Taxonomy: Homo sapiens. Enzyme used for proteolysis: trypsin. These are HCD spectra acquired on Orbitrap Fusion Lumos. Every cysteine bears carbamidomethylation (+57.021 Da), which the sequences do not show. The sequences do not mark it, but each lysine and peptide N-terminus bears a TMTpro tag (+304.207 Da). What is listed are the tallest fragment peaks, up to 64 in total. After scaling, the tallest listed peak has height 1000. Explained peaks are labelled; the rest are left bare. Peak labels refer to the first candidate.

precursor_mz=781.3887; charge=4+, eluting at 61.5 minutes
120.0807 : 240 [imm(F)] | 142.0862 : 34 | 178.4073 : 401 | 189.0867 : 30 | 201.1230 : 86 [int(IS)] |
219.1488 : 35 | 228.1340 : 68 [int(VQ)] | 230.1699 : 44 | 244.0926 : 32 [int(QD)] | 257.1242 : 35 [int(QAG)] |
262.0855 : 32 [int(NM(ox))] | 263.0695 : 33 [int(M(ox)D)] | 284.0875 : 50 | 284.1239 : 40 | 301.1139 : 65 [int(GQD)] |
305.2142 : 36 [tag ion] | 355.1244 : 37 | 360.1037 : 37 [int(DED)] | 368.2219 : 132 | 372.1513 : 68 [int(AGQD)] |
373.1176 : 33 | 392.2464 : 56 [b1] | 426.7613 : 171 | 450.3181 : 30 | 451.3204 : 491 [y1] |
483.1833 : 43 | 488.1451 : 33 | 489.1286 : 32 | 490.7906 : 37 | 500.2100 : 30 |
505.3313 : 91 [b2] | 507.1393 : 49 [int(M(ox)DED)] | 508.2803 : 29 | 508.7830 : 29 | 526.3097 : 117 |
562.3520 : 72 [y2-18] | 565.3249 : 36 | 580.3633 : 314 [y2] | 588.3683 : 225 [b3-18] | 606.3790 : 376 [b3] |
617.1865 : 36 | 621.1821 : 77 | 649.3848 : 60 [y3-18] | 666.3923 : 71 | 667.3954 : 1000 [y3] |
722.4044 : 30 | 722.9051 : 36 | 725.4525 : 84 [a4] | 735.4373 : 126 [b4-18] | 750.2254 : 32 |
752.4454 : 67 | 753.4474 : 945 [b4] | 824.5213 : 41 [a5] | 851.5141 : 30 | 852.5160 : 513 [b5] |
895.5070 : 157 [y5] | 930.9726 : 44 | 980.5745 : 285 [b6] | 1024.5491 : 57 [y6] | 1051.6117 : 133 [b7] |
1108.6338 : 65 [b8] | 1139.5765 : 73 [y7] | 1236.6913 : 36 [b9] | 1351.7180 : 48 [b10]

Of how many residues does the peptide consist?
22 residues.

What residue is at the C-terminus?
Residue: lysine (K).

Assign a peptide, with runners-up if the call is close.
SLTFVQAGQDLEENM(ox)DEDISEK
Posterior probability: 99%

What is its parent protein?
NudC domain-containing protein 1 (NUDCD1, Q96RS6), residues 251 to 272.